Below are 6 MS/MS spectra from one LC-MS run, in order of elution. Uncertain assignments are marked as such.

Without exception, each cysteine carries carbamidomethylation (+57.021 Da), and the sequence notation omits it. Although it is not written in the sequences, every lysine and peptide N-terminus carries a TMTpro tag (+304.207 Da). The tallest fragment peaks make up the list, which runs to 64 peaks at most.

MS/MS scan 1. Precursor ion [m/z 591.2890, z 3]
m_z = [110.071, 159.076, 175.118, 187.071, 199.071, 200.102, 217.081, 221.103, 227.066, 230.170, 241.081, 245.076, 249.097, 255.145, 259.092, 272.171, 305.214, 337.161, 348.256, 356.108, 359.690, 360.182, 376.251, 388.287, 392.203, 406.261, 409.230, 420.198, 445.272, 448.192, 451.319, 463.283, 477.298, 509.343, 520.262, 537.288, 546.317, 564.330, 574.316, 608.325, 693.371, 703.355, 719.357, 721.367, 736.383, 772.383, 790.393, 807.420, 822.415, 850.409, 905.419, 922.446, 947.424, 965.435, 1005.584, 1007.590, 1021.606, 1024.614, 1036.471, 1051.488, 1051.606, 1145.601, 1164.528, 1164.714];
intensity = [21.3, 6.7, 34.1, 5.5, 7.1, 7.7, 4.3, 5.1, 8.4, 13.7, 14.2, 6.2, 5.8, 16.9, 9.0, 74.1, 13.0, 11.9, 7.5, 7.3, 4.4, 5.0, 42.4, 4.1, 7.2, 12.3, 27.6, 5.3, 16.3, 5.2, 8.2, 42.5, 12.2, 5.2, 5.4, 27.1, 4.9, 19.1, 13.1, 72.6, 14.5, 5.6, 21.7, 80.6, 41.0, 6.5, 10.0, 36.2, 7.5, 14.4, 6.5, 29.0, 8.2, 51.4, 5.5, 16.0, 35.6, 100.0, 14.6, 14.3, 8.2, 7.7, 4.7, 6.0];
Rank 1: ASEEEDAQAQHPR - very strong
Peak identities:
| m/z | ion |
|---|---|
| 721.367 | b4 |
| 272.171 | y2 |
| 608.325 | y5 |
| 965.435 | b6 |
| 463.283 | b2 |
| 376.251 | b1 |
| 736.383 | y6 |
| 807.420 | y7 |
| 175.118 | y1 |
| 922.446 | y8 |
| 409.230 | y3 |
| 537.288 | y4 |
| 719.357 | y6-NH3 |
| 110.071 | imm(H) |
| 564.330 | a3 |
| 255.145 | y2-NH3 |
| 445.272 | b2-H2O |
| 1036.471 | b7 |
| 693.371 | a4 |
| 850.409 | b5 |
| 1051.488 | y9 |
| 241.081 | internal-EE-H2O |
| 574.316 | b3-H2O |
| 305.214 | intact tag |
| 337.161 | internal-AQH |
| 790.393 | y7-NH3 |
| 259.092 | internal-EE |
| 227.066 | internal-ED-H2O |
| 947.424 | b6-H2O |
| 200.102 | internal-AQ |
| 348.256 | a1 |
| 822.415 | a5 |
| 392.203 | y3-NH3 |
| 199.071 | internal-SE-H2O |
| 159.076 | internal-DA-CO |
| 905.419 | y8-NH3 |
| 245.076 | internal-ED |
| 703.355 | b4-H2O |
| 187.071 | internal-DA |
| 520.262 | y4-NH3 |
| 360.182 | y6-NH3²⁺ |
| 1164.528 | b8 |
| 217.081 | internal-SE |

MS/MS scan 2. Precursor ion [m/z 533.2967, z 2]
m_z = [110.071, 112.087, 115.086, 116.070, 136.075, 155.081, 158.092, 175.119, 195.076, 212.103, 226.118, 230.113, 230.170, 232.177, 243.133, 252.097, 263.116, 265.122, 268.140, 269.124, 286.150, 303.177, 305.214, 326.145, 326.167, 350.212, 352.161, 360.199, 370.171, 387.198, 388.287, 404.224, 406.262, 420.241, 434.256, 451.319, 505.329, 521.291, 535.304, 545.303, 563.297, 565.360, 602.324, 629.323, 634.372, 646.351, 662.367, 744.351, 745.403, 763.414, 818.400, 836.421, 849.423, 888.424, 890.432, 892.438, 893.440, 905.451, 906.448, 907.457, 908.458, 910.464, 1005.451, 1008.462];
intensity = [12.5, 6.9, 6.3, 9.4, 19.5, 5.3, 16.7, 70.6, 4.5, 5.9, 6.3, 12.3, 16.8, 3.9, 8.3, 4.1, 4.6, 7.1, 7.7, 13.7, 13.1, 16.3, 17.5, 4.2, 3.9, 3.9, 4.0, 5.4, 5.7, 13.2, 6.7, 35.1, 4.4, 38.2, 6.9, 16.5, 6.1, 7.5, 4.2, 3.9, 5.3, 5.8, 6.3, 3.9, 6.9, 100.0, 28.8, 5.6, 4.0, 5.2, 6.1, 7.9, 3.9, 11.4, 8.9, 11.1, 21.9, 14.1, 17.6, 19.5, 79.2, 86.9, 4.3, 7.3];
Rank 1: DLETGAR - moderate
Peak identities:
| m/z | ion |
|---|---|
| 646.351 | y6 |
| 175.119 | y1 |
| 420.241 | b1 |
| 404.224 | y4 |
| 662.367 | b3 |
| 305.214 | intact tag |
| 158.092 | y1-NH3 |
| 303.177 | y3 |
| 387.198 | y4-NH3 |
| 286.150 | y3-NH3 |
| 230.113 | internal-TGA |
| 634.372 | a3 |
| 112.087 | imm(R-NH3) |
| 505.329 | a2 |
| 212.103 | internal-TGA-H2O |
| 763.414 | b4 |
| 745.403 | b4-H2O |
| 629.323 | y6-NH3 |

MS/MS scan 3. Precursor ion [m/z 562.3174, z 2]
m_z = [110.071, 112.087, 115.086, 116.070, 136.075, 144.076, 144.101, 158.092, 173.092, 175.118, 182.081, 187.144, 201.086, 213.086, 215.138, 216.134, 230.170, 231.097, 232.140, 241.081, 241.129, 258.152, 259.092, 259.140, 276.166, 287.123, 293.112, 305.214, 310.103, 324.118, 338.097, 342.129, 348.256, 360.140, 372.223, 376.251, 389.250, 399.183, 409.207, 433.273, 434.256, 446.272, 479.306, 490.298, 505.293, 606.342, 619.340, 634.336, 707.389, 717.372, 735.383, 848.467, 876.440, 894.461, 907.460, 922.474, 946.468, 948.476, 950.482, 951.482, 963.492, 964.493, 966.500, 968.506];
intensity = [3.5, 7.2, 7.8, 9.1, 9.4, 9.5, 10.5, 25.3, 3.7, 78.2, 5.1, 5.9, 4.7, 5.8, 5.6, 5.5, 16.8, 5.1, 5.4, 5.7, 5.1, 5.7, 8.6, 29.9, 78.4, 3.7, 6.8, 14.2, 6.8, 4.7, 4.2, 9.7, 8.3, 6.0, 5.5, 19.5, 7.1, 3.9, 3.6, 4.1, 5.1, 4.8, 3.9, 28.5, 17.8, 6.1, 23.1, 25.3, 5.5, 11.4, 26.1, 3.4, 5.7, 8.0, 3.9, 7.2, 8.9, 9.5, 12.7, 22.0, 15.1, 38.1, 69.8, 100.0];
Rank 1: AEETLTR - very strong
Peak identities:
| m/z | ion |
|---|---|
| 276.166 | y2 |
| 175.118 | y1 |
| 259.140 | y2-NH3 |
| 490.298 | y4 |
| 735.383 | b4 |
| 634.336 | b3 |
| 158.092 | y1-NH3 |
| 619.340 | y5 |
| 376.251 | b1 |
| 505.293 | b2 |
| 305.214 | intact tag |
| 717.372 | b4-H2O |
| 342.129 | internal-EET-H2O |
| 259.092 | internal-EE |
| 348.256 | a1 |
| 112.087 | imm(R-NH3) |
| 389.250 | y3 |
| 606.342 | a3 |
| 360.140 | internal-EET |
| 187.144 | internal-TL-CO |
| 213.086 | internal-ET-H2O |
| 241.081 | internal-EE-H2O |
| 215.138 | internal-TL |
| 707.389 | a4 |
| 372.223 | y3-NH3 |
| 231.097 | internal-ET |
| 848.467 | b5 |

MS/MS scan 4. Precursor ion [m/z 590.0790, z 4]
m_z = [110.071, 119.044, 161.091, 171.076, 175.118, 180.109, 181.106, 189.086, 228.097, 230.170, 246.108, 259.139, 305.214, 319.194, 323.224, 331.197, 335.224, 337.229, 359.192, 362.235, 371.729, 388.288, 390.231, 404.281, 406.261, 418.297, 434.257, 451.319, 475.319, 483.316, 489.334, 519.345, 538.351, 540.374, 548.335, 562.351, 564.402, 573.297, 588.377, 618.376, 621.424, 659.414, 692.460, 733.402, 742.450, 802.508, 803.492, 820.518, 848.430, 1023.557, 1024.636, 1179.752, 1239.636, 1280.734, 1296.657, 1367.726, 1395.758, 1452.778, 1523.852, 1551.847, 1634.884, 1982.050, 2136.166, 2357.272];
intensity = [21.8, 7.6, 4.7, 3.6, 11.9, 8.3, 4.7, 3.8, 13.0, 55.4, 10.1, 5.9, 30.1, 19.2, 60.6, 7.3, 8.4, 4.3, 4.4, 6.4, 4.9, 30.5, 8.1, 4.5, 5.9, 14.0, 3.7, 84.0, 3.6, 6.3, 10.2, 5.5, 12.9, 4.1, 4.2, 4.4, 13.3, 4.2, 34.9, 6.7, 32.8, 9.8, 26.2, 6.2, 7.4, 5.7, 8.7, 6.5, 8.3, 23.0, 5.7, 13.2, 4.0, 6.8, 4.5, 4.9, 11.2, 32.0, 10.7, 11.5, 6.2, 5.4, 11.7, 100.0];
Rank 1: LAEDDKDGVM[+15.9949]AHK - very strong
Peak identities:
| m/z | ion |
|---|---|
| 451.319 | y1 |
| 588.377 | y2 |
| 1452.778 | b8 |
| 305.214 | intact tag |
| 110.071 | imm(H) |
| 418.297 | b1 |
| 1551.847 | b9 |
| 1395.758 | b7 |
| 1523.852 | a9 |
| 489.334 | b2 |
| 659.414 | y3 |
| 848.430 | b5 |
| 742.450 | y4-CH4SO |
| 1280.734 | b6 |
| 618.376 | b3 |
| 733.402 | b4 |
| 1634.884 | b10-CH4SO |

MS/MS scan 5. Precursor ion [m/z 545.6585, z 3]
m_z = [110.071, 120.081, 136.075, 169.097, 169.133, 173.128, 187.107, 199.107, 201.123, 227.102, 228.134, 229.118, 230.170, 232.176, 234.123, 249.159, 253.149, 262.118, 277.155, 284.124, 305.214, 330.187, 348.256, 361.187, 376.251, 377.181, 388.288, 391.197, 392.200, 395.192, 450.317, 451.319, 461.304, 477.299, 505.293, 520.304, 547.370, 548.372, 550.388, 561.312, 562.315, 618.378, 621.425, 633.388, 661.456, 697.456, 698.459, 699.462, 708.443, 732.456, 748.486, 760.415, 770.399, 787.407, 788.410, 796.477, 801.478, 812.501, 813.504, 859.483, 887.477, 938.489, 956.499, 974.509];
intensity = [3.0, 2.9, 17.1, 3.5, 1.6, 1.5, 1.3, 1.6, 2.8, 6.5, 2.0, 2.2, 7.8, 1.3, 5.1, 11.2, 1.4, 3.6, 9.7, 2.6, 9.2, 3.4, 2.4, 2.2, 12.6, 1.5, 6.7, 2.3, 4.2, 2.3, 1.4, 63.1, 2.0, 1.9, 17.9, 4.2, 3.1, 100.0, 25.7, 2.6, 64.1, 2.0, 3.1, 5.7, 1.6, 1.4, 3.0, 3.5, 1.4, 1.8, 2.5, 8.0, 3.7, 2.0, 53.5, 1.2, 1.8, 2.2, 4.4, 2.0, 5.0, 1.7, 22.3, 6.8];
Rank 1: AEGPEVSLPK - very strong
Peak identities:
| m/z | ion |
|---|---|
| 548.372 | y2 |
| 562.315 | b3 |
| 451.319 | y1 |
| 788.410 | b5 |
| 956.499 | b7-H2O |
| 505.293 | b2 |
| 376.251 | b1 |
| 305.214 | intact tag |
| 760.415 | a5 |
| 974.509 | b7 |
| 227.102 | internal-PE |
| 887.477 | b6 |
| 770.399 | b5-H2O |
| 169.097 | internal-VS-H2O |
| 201.123 | internal-SL |
| 284.124 | internal-EGP |
| 748.486 | y4 |
| 348.256 | a1 |
| 229.118 | internal-EV |
| 859.483 | a6 |
| 477.299 | a2 |
| 199.107 | internal-PE-CO |
| 661.456 | y3 |
| 173.128 | internal-SL-CO |
| 187.107 | internal-VS |

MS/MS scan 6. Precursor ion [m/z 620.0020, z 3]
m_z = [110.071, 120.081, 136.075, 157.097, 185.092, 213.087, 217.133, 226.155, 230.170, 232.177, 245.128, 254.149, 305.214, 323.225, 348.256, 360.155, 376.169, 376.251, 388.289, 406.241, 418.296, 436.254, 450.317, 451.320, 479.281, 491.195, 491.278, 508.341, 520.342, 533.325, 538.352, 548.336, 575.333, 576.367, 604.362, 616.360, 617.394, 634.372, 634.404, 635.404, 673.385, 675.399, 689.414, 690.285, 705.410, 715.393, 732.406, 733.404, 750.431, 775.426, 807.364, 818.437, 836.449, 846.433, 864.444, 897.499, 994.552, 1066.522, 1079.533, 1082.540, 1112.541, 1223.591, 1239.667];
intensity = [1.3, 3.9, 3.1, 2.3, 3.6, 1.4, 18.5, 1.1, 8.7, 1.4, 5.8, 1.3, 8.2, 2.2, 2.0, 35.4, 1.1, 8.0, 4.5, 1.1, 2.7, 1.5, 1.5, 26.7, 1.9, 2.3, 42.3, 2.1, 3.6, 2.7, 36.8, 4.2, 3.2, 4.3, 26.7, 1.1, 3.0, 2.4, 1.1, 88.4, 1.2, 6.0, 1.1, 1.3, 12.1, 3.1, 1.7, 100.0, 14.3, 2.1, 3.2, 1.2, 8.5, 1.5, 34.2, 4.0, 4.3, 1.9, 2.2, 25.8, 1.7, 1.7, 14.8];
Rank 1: ADIEMPFDPSK - very strong
Peak identities:
| m/z | ion |
|---|---|
| 733.404 | b4 |
| 635.404 | y3 |
| 491.278 | b2 |
| 538.352 | y2 |
| 360.155 | internal-PFD |
| 864.444 | b5 |
| 451.320 | y1 |
| 604.362 | b3 |
| 217.133 | internal-PF-CO |
| 750.431 | y4 |
| 705.410 | a4 |
| 836.449 | a5 |
| 305.214 | intact tag |
| 376.251 | b1 |
| 245.128 | internal-PF |
| 576.367 | a3 |
| 994.552 | y6 |
| 897.499 | y5 |
| 120.081 | imm(F) |
| 185.092 | internal-PS |
| 520.342 | y2-H2O |
| 715.393 | b4-H2O |
| 617.394 | y3-H2O |
| 157.097 | internal-PS-CO |
| 491.195 | internal-MPFD |
| 348.256 | a1 |
| 1223.591 | b8 |
| 846.433 | b5-H2O |
| 213.087 | internal-DP |
| 376.169 | internal-MPF |

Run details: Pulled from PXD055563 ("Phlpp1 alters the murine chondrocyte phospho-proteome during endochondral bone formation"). The sample analysed here came from Mus musculus. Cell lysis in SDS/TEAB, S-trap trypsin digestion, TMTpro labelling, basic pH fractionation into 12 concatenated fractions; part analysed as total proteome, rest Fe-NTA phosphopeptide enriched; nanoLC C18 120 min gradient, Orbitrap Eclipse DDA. Recorded for this sample: material: chondrocytes; extract: total protein (unenriched); fraction: 12. The sample was digested using trypsin.